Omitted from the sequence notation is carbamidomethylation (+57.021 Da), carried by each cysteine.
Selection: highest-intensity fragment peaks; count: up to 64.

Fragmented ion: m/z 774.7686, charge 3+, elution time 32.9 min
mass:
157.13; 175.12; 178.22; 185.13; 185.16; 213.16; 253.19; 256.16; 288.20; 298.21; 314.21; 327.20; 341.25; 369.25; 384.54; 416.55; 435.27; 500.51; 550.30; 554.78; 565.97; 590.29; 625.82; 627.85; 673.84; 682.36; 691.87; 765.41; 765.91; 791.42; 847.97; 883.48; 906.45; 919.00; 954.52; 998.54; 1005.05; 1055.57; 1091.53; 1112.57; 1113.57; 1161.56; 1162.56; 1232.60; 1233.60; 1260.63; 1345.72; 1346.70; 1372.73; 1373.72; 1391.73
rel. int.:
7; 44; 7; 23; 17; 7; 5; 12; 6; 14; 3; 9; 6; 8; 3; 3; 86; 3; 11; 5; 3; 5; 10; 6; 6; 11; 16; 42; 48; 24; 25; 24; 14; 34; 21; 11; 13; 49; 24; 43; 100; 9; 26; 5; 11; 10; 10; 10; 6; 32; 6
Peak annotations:
* 175.12 = y1
* 627.85 = y11²⁺
* 691.87 = y13²⁺
* 791.42 = y15²⁺
* 847.97 = y16²⁺
* 883.48 = y17²⁺
* 919.00 = y18²⁺
* 954.52 = y19²⁺
* 1005.05 = y20²⁺
* 1055.57 = y21²⁺
* 213.16 = b2
* 314.21 = b3
* 185.16 = a2
* 256.16 = internal AAL
* 327.20 = internal AAAL
Call: VITTAAALQAGARPQTQLTSAPR (confidence 0.90)
Mods: none
Elemental formula: C99H172N32O32
Share of listed intensity explained: 33%
Bonds covered: 10 of 22
Neutral mass: 2321.284 Da
Further peaks fit a co-eluting peptide: IALAAGQSREDFLR [z=2] - b2 185.13, y2 288.20, b3 298.21, b4 369.25, y3 435.27, y4 550.30, b11 1112.57

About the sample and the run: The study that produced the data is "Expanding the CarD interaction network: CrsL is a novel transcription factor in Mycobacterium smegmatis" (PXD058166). In terms of species, the sample is from Mycolicibacterium smegmatis. Recorded for this sample: material: cells; genotype: ApeB-FLAG; treatment: anhydrotetracycline induction; dose: 10 ng/mL anhydrotetracycline; time: stationary phase (24 h); medium: Middlebrook 7H9 with 0.2% glycerol and 0.05% Tween 80; extract: anti-FLAG immunoprecipitation eluate. Digestion protease: trypsin. Run on Orbitrap Fusion Lumos, fragmented with HCD.